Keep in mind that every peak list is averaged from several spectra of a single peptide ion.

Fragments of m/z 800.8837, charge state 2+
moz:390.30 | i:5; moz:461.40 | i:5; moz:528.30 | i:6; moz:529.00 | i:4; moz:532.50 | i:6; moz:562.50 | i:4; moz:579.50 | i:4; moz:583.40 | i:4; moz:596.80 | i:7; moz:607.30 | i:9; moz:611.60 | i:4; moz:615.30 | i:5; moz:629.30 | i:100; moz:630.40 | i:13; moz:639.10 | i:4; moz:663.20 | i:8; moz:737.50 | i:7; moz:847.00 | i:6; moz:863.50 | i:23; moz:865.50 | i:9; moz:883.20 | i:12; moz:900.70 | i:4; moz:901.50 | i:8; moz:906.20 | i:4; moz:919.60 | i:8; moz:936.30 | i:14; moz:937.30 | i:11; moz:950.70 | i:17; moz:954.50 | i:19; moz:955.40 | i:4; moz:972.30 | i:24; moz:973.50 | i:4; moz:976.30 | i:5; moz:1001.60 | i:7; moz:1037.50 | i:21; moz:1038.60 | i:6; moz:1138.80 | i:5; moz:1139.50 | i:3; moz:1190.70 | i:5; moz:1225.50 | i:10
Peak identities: y3 +NTR 390.30, y4 +A 461.40, y5 +A 532.50, y6 +P 629.30, y8 +YA 863.50, y9 +S 950.70, y10 +S 1037.50, y11 +T 1138.80, y12 +S 1225.50, y13++ +V 663.20, b8 901.50, b9 +A 972.30, b9-H2O 954.50, y6 isotope 630.40, b9-H2O isotope 955.40, y10 isotope 1038.60
Top candidate: EFVSTSSYAPAANTR
Reliability: confident
Not ruled out: none found
Formula: C69H105N19O25 | Matched intensity: 64% | Backbone bonds with an ion: 11 of 14 | From protein: COPII coat assembly protein sec16 (sec16, O14029) | Protein positions: 762-776 | Taxon: Schizosaccharomyces pombe | Residues the ladder does not order: E1-F2, N13-R15

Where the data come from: Species: Schizosaccharomyces pombe. Ion dissociation was performed by CID. Fragment m/z values are accurate only to about 0.5.